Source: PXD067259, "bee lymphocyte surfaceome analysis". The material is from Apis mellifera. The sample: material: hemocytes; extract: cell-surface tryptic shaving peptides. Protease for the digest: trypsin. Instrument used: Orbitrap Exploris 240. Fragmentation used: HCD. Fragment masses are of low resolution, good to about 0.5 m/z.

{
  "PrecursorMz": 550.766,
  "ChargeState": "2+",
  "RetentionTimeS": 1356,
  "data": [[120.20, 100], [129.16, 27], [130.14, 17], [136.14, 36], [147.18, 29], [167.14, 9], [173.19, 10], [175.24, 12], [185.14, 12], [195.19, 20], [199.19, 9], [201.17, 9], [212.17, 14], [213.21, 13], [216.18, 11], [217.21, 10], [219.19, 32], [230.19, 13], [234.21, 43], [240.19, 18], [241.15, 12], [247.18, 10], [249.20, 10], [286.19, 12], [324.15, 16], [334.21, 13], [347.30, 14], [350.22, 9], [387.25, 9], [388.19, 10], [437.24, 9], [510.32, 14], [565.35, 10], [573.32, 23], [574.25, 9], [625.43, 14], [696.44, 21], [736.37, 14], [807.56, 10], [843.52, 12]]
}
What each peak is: imm F = 120.20, y1-H2O = 129.16, imm Y = 136.14, y1 = 147.18, y2-H2O = 216.18, a2 = 230.19, y2 = 234.21, b2-H2O = 240.19, y3 = 347.30, b3-H2O = 387.25, b3-NH3 = 388.19, y4 = 510.32, b5-H2O = 573.32, y5 = 625.43, y6 = 696.44, b6-H2O = 736.37, y7 = 843.52
Putative peptide: QEFADYLSK (secure)
PTMs: none | Theoretical neutral mass: 1099.5186 Da | Intensity explained: 59% | Bond coverage: 7 of 8 | From protein: Small ribosomal subunit protein uS5 (409326, A0A7M7R3A6) | Protein's organism: Apis mellifera | Measured neutral mass: 1099.517 Da